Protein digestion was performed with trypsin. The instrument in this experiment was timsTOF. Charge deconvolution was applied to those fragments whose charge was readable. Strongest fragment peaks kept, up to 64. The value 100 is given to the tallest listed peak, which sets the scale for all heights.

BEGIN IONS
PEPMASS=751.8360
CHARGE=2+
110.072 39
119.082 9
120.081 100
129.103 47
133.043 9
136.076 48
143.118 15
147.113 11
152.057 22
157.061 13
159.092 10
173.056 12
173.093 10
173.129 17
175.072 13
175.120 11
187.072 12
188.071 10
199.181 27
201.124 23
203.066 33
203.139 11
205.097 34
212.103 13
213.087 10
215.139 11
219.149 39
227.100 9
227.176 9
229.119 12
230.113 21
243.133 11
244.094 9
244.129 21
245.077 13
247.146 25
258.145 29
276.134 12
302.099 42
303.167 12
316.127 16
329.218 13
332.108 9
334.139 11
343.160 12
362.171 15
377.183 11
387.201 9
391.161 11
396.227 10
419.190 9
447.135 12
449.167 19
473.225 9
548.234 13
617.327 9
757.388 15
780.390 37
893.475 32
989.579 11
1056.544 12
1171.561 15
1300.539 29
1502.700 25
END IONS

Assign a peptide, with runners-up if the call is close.
SDEDYLYREELA
Match confidence: 99%

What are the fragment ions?
136.08  imm(Y)
780.39  y6
203.07  b2
893.48  y7
1300.54  b10
1171.56  y9
175.07  a2
447.14  b4
1056.54  y8
203.14  y2
332.11  b3
617.33  y5

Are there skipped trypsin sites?
1, on the C-terminal side of R8.

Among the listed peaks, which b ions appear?
b2, b3, b4 and b10.

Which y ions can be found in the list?
y2, y5, y6, y7, y8 and y9.